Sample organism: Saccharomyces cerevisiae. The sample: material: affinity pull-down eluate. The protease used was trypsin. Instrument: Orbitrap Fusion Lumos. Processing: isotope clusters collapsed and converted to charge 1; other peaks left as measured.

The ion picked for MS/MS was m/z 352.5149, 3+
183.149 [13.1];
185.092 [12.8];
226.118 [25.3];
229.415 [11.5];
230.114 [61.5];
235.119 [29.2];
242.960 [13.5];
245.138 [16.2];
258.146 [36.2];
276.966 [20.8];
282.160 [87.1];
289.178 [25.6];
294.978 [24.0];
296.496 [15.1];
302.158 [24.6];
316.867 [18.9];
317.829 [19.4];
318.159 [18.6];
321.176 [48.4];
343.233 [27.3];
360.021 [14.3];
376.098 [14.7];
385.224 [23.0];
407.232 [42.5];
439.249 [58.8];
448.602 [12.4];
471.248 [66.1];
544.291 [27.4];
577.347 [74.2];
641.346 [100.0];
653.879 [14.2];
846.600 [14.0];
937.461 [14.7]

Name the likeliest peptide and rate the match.
1) NGDKPHM[Oxidation]LK 0.99

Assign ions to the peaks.
289.178 is y5-CH4SO++, 321.176 is y5++, 343.233 is y3-CH4SO, 385.224 is y6++, 407.232 is y3, 439.249 is y8-CH4SO++, 471.248 is y8++, 544.291 is y4, 577.347 is y5-CH4SO, 641.346 is y5